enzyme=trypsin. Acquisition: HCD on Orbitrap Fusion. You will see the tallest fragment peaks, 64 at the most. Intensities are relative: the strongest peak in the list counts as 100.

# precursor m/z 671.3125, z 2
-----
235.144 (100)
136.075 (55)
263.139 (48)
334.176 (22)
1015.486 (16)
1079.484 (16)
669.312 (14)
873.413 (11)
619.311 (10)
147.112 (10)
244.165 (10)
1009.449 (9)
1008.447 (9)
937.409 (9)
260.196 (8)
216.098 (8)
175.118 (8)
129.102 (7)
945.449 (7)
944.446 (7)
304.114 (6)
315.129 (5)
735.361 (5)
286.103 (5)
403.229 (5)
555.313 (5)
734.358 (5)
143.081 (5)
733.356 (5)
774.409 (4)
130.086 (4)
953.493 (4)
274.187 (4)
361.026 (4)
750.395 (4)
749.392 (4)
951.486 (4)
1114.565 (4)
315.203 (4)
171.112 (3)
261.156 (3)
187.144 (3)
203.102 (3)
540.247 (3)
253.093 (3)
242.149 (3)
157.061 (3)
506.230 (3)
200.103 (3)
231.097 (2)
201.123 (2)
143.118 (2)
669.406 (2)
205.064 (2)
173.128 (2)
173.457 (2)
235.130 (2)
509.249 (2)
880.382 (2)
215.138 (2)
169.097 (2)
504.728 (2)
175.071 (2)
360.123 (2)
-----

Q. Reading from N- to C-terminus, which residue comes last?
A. K, that is, lysine.

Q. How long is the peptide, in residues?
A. Residue count: 12.

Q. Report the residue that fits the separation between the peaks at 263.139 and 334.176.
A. With a residue mass of 71.037, alanine (A) matches the gap of 71.037.

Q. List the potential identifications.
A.
  YVAAGM[Oxidation]NPM[Oxidation]DLK (confidence 99%)

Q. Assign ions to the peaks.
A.
147.112  y1
260.196  y2
619.311  y5
733.356  y6
880.382  y7
937.409  y8
1008.447  y9
504.728  y9^2
1079.484  y10
540.247  y10^2
263.139  b2
334.176  b3
129.102  y1-H2O
130.086  y1-NH3
555.313  y5-CH4SO
873.413  y8-CH4SO
944.446  y9-CH4SO
1015.486  y10-CH4SO
235.144  a2
143.081  AA internal
143.118  VA-CO internal
171.112  VA internal
200.103  AAG internal
205.064  GM[Oxidation] internal
242.149  VAA internal
360.123  PM[Oxidation]D internal
136.075  imm(Y)
945.449  y9-CH4SO isotope
1009.449  y9 isotope